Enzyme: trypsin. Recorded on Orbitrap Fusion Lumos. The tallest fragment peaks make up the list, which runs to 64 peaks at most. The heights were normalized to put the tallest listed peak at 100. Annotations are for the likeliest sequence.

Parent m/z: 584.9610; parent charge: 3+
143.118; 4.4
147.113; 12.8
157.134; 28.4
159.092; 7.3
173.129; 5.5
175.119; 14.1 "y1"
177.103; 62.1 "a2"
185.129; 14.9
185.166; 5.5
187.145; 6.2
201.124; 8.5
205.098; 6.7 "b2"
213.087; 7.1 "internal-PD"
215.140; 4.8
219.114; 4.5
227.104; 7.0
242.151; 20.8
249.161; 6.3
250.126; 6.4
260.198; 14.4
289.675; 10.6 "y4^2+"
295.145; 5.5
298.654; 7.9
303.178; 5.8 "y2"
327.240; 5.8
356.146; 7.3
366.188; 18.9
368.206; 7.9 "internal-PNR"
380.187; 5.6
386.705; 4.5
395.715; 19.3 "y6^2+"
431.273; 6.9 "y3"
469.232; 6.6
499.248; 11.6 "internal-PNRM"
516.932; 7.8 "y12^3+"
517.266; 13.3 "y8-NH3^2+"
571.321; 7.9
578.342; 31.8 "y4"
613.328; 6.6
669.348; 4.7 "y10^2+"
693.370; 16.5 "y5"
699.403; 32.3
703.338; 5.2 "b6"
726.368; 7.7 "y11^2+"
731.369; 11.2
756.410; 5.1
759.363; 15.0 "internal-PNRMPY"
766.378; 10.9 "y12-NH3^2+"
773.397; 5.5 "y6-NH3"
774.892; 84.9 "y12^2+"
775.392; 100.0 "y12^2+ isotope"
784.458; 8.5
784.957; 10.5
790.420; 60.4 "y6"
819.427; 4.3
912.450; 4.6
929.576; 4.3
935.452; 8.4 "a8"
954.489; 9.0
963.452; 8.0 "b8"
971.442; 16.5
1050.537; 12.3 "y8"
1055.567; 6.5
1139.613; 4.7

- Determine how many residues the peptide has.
  14 amino acid residues.

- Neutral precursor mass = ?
  A neutral mass of 1751.861 Da follows from (m/z − 1.00728) × 3.

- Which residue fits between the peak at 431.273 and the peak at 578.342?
  Observed 147.069, residue mass 147.068, matched to phenylalanine (F).

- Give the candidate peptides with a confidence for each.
  GFPNRMPYPDFKQR (prob. 99%)